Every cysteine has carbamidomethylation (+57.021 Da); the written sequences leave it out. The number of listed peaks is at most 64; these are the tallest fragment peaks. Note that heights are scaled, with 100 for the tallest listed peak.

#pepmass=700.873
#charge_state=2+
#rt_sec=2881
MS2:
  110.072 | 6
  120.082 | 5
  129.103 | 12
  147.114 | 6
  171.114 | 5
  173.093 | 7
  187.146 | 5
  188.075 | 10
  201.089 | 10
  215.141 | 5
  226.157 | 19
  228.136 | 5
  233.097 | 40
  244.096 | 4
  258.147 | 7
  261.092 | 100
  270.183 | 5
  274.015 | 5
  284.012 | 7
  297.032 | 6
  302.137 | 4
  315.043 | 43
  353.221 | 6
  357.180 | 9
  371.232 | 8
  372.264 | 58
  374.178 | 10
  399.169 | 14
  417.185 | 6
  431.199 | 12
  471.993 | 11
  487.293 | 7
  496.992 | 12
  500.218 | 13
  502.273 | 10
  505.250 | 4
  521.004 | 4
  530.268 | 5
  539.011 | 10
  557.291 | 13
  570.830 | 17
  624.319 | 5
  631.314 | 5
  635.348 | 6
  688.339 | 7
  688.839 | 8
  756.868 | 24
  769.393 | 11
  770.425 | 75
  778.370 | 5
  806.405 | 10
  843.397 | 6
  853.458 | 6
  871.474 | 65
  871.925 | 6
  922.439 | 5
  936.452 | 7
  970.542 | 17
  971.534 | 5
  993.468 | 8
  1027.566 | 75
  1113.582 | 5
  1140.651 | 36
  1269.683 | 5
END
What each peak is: y1-H2O (129.103) | y1 (147.114) | internal IG (171.114) | internal PK (226.157) | a2 (233.097) | internal GVT (258.147) | b2 (261.092) | internal IGV (270.183) | internal IGVT (371.232) | y3 (372.264) | b3 (374.178) | internal PWD (399.169) | b4 (431.199) | y4 (487.293) | internal TPWD (500.218) | a5 (502.273) | b5 (530.268) | y10²⁺ (570.830) | internal PWDPK (624.319) | b6 (631.314) | y11²⁺ (635.348) | y6 (770.425) | y7-H2O (853.458) | y7 (871.474) | y8 (970.542) | y9 (1027.566) | y10 (1140.651) | y11 (1269.683)
Rank 1: MEIGVTPWDPKK
Est. probability: 0.99
Other candidates: nothing close
Explained intensity: 68%; Organism: Homo sapiens; Residues whose order the peaks leave open: P7-W8, P10-K11

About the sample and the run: The origin of the sample is Homo sapiens. Note that fragmentation was by HCD.